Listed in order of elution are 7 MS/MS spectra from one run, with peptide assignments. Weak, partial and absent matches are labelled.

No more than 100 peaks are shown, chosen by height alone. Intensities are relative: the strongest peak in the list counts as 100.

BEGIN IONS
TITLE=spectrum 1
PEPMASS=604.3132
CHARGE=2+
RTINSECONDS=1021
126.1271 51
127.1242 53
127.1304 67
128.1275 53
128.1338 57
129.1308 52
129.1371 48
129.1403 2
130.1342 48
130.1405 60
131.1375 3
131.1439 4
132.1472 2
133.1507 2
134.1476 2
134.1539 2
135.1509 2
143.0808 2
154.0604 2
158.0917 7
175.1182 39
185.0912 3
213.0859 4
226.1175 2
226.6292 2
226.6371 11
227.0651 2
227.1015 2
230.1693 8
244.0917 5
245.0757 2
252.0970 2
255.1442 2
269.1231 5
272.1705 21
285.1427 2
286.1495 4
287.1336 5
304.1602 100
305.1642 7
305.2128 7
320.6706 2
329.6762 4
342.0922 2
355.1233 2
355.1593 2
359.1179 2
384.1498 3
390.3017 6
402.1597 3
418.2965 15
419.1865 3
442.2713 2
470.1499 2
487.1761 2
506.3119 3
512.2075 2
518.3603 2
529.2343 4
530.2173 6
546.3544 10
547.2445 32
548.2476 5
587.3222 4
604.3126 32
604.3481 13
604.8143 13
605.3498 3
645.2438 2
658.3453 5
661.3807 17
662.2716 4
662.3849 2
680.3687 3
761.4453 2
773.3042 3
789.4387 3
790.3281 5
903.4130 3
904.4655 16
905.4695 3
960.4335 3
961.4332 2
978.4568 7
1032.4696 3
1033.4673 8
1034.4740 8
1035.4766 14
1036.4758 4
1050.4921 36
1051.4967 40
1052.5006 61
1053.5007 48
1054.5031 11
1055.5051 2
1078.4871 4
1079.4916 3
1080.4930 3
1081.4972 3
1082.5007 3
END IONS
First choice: (+304.21)-LQDQDER
Match confidence: 99%
Alternatives: none close
Order taken from the database: none
Explained peaks: [(126.13, "tag reporter"), (127.12, "tag reporter"), (127.13, "tag reporter"), (128.13, "tag reporter"), (128.13, "tag reporter"), (129.13, "tag reporter"), (129.14, "tag reporter"), (129.14, "tag reporter"), (130.13, "tag reporter"), (130.14, "tag reporter"), (131.14, "tag reporter"), (131.14, "tag reporter"), (132.15, "tag reporter"), (133.15, "tag reporter"), (134.15, "tag reporter"), (134.15, "tag reporter"), (135.15, "tag reporter"), (158.09, "y1-17"), (175.12, "y1"), (227.07, "internal-DE-18"), (244.09, "internal-QD"), (245.08, "internal-DE"), (286.15, "y2-18"), (287.13, "y2-17"), (304.16, "y2"), (305.16, "y2 M+1"), (305.21, "whole tag"), (359.12, "internal-DQD"), (390.30, "a1"), (402.16, "y3-17"), (418.30, "b1"), (419.19, "y3"), (487.18, "internal-QDQD"), (518.36, "a2"), (529.23, "y4-18"), (530.22, "y4-17"), (546.35, "b2"), (547.24, "y4"), (548.25, "y4 M+1"), (604.31, "parent^2+"), (604.81, "parent^2+ M+1"), (645.24, "y5-17"), (661.38, "b3"), (662.27, "y5"), (662.38, "b3 M+1"), (761.45, "a4"), (773.30, "y6-17"), (789.44, "b4"), (790.33, "y6"), (904.47, "b5"), (905.47, "b5 M+1")]

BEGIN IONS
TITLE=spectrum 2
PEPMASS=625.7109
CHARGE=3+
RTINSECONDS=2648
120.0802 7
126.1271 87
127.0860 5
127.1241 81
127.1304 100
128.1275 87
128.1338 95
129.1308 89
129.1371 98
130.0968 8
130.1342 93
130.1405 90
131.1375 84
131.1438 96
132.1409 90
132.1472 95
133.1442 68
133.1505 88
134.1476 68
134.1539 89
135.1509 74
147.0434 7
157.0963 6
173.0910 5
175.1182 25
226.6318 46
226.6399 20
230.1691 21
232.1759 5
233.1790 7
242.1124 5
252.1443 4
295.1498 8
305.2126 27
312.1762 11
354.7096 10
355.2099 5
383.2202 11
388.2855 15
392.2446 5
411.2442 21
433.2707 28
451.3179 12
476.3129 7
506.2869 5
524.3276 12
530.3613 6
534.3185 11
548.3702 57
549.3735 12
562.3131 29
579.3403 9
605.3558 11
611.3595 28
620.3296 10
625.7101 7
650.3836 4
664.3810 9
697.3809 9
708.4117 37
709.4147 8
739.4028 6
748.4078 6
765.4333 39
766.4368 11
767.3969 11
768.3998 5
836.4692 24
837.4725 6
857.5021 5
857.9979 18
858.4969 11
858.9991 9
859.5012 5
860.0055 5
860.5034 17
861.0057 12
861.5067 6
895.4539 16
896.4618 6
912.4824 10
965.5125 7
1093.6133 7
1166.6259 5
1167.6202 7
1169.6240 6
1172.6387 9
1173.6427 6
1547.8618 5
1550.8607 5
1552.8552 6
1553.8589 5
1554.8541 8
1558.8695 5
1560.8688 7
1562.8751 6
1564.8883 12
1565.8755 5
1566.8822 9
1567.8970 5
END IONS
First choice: (+304.21)-SNNFQK(+304.21)PK(+304.21)
Match confidence: 99%
Alternatives: none close
Order taken from the database: none
Explained peaks: [(120.08, "Imm-F"), (126.13, "tag reporter"), (127.12, "tag reporter"), (127.13, "tag reporter"), (128.13, "tag reporter"), (128.13, "tag reporter"), (129.13, "tag reporter"), (129.14, "tag reporter"), (130.13, "tag reporter"), (130.14, "tag reporter"), (131.14, "tag reporter"), (131.14, "tag reporter"), (132.14, "tag reporter"), (132.15, "tag reporter"), (133.14, "tag reporter"), (133.15, "tag reporter"), (134.15, "tag reporter"), (134.15, "tag reporter"), (135.15, "tag reporter"), (305.21, "whole tag"), (392.24, "b1"), (451.32, "y1"), (506.29, "b2"), (530.36, "y2-18"), (548.37, "y2"), (549.37, "y2 M+1"), (620.33, "b3"), (625.71, "parent^3+"), (664.38, "b6^2+"), (739.40, "a4"), (767.40, "b4"), (768.40, "b4 M+1"), (895.45, "b5"), (896.46, "b5 M+1")]

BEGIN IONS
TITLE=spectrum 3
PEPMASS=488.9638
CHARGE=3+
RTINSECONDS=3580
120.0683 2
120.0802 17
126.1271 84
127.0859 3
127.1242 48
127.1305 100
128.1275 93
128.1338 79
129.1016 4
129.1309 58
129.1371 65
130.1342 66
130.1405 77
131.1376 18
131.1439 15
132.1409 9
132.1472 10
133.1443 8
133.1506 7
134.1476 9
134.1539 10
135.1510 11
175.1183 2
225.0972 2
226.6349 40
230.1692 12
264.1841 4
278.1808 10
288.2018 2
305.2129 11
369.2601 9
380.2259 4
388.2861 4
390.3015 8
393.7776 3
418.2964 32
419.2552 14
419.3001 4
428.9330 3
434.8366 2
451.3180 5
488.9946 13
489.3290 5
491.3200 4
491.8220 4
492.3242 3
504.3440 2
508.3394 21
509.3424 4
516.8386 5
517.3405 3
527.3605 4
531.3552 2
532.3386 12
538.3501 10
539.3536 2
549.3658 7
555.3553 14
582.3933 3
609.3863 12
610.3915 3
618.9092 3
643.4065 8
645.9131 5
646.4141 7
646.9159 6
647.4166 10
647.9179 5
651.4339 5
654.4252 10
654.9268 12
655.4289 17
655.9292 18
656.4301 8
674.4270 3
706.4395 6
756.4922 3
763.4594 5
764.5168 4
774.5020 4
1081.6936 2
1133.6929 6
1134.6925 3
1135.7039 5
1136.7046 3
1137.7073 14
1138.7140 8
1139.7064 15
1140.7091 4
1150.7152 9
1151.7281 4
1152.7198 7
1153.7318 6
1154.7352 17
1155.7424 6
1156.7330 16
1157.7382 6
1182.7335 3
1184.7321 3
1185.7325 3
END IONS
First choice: (+304.21)-IHFGPTGK(+304.21)
Match confidence: 99%
Alternatives: none close
Order taken from the database: none
Explained peaks: [(120.08, "Imm-F"), (126.13, "tag reporter"), (127.12, "tag reporter"), (127.13, "tag reporter"), (128.13, "tag reporter"), (128.13, "tag reporter"), (129.13, "tag reporter"), (129.14, "tag reporter"), (130.13, "tag reporter"), (130.14, "tag reporter"), (131.14, "tag reporter"), (131.14, "tag reporter"), (132.14, "tag reporter"), (132.15, "tag reporter"), (133.14, "tag reporter"), (133.15, "tag reporter"), (134.15, "tag reporter"), (134.15, "tag reporter"), (135.15, "tag reporter"), (278.18, "b2^2+"), (305.21, "whole tag"), (380.23, "b4^2+"), (390.30, "a1"), (418.30, "b1"), (419.30, "b1 M+1"), (451.32, "y1"), (508.34, "y2"), (509.34, "y2 M+1"), (527.36, "a2"), (555.36, "b2"), (609.39, "y3"), (610.39, "y3 M+1"), (674.43, "a3"), (706.44, "y4"), (763.46, "y5")]

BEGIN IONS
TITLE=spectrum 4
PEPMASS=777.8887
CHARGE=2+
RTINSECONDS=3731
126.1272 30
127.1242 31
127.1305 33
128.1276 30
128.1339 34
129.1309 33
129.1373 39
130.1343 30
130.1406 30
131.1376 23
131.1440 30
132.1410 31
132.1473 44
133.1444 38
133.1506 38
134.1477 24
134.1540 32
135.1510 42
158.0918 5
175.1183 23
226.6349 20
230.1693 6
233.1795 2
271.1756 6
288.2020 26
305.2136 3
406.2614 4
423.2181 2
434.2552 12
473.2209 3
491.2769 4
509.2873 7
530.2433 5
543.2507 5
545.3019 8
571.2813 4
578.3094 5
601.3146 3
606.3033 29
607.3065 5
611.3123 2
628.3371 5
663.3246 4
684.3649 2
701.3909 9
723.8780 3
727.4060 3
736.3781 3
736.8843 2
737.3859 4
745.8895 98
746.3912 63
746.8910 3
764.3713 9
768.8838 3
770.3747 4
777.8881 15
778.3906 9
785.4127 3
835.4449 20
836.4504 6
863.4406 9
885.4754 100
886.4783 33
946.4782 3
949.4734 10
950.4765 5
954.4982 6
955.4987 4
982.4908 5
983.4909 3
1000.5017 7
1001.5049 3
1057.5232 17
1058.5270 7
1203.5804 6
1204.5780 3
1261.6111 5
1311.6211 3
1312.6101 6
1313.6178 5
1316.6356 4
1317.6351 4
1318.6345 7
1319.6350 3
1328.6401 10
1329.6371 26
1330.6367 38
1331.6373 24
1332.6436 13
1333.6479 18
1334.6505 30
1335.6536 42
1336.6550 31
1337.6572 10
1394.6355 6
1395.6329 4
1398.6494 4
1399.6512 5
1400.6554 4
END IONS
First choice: (+304.21)-EQQTEM(+15.99)EAIR
Match confidence: 55%
Alternatives: none close
Explained peaks: [(126.13, "tag reporter"), (127.12, "tag reporter"), (127.13, "tag reporter"), (128.13, "tag reporter"), (128.13, "tag reporter"), (129.13, "tag reporter"), (129.14, "tag reporter"), (130.13, "tag reporter"), (130.14, "tag reporter"), (131.14, "tag reporter"), (131.14, "tag reporter"), (132.14, "tag reporter"), (132.15, "tag reporter"), (133.14, "tag reporter"), (133.15, "tag reporter"), (134.15, "tag reporter"), (134.15, "tag reporter"), (135.15, "tag reporter"), (158.09, "y1-17"), (175.12, "y1"), (271.18, "y2-17"), (288.20, "y2"), (305.21, "whole tag"), (406.26, "a1"), (434.26, "b1"), (745.89, "parent-64^2+"), (746.39, "parent-64^2+ M+1"), (746.89, "parent-64^2+ M+2"), (768.88, "parent-18^2+"), (777.89, "parent^2+"), (778.39, "parent^2+ M+1"), (1057.52, "y9-64"), (1058.53, "y9-64 M+1"), (1203.58, "b8-64"), (1204.58, "b8-64 M+1")]

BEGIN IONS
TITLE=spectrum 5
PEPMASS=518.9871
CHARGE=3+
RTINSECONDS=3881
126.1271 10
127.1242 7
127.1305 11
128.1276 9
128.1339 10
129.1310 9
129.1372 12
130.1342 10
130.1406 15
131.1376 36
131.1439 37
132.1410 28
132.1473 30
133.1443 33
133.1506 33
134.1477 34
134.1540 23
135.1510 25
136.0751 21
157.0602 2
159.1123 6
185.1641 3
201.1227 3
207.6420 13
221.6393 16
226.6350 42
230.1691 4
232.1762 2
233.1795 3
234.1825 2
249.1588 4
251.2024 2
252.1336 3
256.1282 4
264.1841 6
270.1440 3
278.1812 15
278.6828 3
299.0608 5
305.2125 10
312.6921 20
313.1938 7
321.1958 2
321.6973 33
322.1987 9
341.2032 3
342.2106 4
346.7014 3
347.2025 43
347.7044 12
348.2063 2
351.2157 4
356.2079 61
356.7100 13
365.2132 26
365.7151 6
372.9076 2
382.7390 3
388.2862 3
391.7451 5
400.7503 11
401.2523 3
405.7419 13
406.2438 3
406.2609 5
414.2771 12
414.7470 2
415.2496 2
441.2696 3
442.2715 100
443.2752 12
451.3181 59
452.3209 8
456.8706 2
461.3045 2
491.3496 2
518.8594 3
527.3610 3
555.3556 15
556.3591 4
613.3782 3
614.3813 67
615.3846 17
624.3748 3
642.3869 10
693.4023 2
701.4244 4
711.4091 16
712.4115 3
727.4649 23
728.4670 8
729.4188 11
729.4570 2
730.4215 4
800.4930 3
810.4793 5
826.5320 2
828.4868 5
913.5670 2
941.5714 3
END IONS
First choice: (+304.21)-HISSVLYK(+304.21)
Match confidence: 99%
Alternatives: none close
Order taken from the database: none
Explained peaks: [(126.13, "tag reporter"), (127.12, "tag reporter"), (127.13, "tag reporter"), (128.13, "tag reporter"), (128.13, "tag reporter"), (129.13, "tag reporter"), (129.14, "tag reporter"), (130.13, "tag reporter"), (130.14, "tag reporter"), (131.14, "tag reporter"), (131.14, "tag reporter"), (132.14, "tag reporter"), (132.15, "tag reporter"), (133.14, "tag reporter"), (133.15, "tag reporter"), (134.15, "tag reporter"), (134.15, "tag reporter"), (135.15, "tag reporter"), (136.08, "Imm-Y"), (201.12, "internal-IS"), (221.64, "b1^2+"), (278.18, "b2^2+"), (278.68, "b2^2+ M+1"), (305.21, "whole tag"), (312.69, "b3-18^2+"), (313.19, "b3-18^2+ M+1"), (321.70, "b3^2+"), (322.20, "b3^2+ M+1"), (356.21, "b4-18^2+"), (356.71, "b4-18^2+ M+1"), (365.21, "b4^2+"), (365.72, "b4^2+ M+1"), (405.74, "b5-18^2+"), (406.24, "b5-18^2+ M+1"), (414.28, "a1"), (414.75, "b5^2+"), (415.25, "b5^2+ M+1"), (442.27, "b1"), (443.28, "b1 M+1"), (451.32, "y1"), (452.32, "y1 M+1"), (527.36, "a2"), (555.36, "b2"), (556.36, "b2 M+1"), (614.38, "y2"), (615.38, "y2 M+1"), (624.37, "b3-18"), (642.39, "b3"), (701.42, "a4"), (711.41, "b4-18"), (712.41, "b4-18 M+1"), (727.46, "y3"), (728.47, "y3 M+1"), (729.42, "b4"), (730.42, "b4 M+1"), (800.49, "a5"), (810.48, "b5-18"), (826.53, "y4"), (828.49, "b5"), (913.57, "y5"), (941.57, "b6")]

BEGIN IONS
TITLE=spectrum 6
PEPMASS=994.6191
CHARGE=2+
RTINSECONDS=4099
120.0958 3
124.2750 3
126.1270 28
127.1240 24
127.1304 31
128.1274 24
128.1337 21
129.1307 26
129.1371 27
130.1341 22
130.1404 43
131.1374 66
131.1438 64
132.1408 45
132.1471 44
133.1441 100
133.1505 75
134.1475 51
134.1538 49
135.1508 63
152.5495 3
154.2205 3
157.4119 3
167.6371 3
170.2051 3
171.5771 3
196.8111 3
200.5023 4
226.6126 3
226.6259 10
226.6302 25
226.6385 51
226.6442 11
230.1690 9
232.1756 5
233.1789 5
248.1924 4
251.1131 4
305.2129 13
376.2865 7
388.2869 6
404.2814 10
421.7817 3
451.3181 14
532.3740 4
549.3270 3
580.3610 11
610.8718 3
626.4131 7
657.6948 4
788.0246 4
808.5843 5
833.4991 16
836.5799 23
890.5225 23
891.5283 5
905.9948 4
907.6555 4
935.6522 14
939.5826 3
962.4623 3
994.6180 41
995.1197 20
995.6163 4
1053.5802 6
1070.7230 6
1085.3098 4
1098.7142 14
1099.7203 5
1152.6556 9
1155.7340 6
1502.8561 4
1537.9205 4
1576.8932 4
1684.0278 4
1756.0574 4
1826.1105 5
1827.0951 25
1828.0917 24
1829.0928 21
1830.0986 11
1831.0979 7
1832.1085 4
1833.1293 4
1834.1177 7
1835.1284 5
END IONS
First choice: (+304.21)-VK(+304.21)VYGPGVEK(+304.21)
Match confidence: 99%
Alternatives: none close
Order taken from the database: P6-V8
Explained peaks: [(126.13, "tag reporter"), (127.12, "tag reporter"), (127.13, "tag reporter"), (128.13, "tag reporter"), (128.13, "tag reporter"), (129.13, "tag reporter"), (129.14, "tag reporter"), (130.13, "tag reporter"), (130.14, "tag reporter"), (131.14, "tag reporter"), (131.14, "tag reporter"), (132.14, "tag reporter"), (132.15, "tag reporter"), (133.14, "tag reporter"), (133.15, "tag reporter"), (134.15, "tag reporter"), (134.15, "tag reporter"), (135.15, "tag reporter"), (305.21, "whole tag"), (376.29, "a1"), (404.28, "b1"), (451.32, "y1"), (580.36, "y2"), (808.58, "a2"), (833.50, "y5"), (836.58, "b2"), (890.52, "y6"), (891.53, "y6 M+1"), (907.66, "a3"), (935.65, "b3"), (994.62, "parent^2+"), (995.12, "parent^2+ M+1"), (995.62, "parent^2+ M+2"), (1053.58, "y7"), (1070.72, "a4"), (1098.71, "b4"), (1099.72, "b4 M+1"), (1152.66, "y8"), (1155.73, "b5"), (1537.92, "b9")]

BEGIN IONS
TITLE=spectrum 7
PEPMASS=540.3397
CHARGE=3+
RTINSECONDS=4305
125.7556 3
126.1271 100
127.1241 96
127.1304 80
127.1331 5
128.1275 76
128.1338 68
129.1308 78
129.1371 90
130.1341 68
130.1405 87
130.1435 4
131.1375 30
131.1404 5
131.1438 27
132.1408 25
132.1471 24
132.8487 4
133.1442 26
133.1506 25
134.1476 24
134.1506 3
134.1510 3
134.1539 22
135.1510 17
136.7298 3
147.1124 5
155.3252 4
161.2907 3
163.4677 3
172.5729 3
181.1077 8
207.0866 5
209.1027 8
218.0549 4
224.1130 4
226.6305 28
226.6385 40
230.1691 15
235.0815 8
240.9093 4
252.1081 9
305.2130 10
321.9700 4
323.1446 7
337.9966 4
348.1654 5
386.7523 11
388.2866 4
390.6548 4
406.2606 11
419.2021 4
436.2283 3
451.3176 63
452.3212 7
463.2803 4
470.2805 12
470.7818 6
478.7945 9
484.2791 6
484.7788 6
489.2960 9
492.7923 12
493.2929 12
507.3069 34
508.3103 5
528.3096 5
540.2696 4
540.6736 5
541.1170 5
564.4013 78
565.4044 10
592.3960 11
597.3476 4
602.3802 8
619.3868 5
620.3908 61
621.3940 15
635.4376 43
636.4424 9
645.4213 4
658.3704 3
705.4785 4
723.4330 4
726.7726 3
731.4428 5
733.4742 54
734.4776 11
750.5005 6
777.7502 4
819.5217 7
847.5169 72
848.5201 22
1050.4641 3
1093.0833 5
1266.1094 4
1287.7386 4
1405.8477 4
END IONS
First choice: (+304.21)-TTLLNHALK(+304.21)
Match confidence: 98%
Alternatives: none close
Order taken from the database: none
Explained peaks: [(126.13, "tag reporter"), (127.12, "tag reporter"), (127.13, "tag reporter"), (127.13, "tag reporter"), (128.13, "tag reporter"), (128.13, "tag reporter"), (129.13, "tag reporter"), (129.14, "tag reporter"), (130.13, "tag reporter"), (130.14, "tag reporter"), (130.14, "tag reporter"), (131.14, "tag reporter"), (131.14, "tag reporter"), (131.14, "tag reporter"), (132.14, "tag reporter"), (132.15, "tag reporter"), (133.14, "tag reporter"), (133.15, "tag reporter"), (134.15, "tag reporter"), (134.15, "tag reporter"), (134.15, "tag reporter"), (134.15, "tag reporter"), (135.15, "tag reporter"), (181.11, "internal-HA-28"), (209.10, "internal-HA"), (224.11, "internal-NH-28"), (252.11, "internal-NH"), (305.21, "whole tag"), (323.14, "internal-NHA"), (386.75, "y4^2+"), (406.26, "b1"), (436.23, "internal-LNHA"), (451.32, "y1"), (452.32, "y1 M+1"), (484.28, "b6-17^2+"), (484.78, "b6-17^2+ M+1"), (489.30, "b2-18"), (492.79, "b6^2+"), (493.29, "b6^2+ M+1"), (507.31, "b2"), (508.31, "b2 M+1"), (528.31, "b7^2+"), (564.40, "y2"), (565.40, "y2 M+1"), (592.40, "a3"), (602.38, "b3-18"), (620.39, "b3"), (621.39, "b3 M+1"), (635.44, "y3"), (636.44, "y3 M+1"), (705.48, "a4"), (733.47, "b4"), (734.48, "b4 M+1"), (819.52, "a5"), (847.52, "b5"), (848.52, "b5 M+1")]

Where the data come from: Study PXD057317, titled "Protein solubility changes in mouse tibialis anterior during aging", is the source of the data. Species sampled: Mus musculus. The study examines age-related changes in protein solubility (the insoluble proteome) in mouse tibialis anterior muscle. Soluble and insoluble tissue fractions from mice of different ages were labelled with 18-plex TMT, pooled, and fractionated before LC-MS/MS. Conditions of this sample: material: tibialis anterior muscle; fraction: 30. Protein cleavage by trypsin. Fragment spectra were generated by HCD and measured on Orbitrap Exploris 480.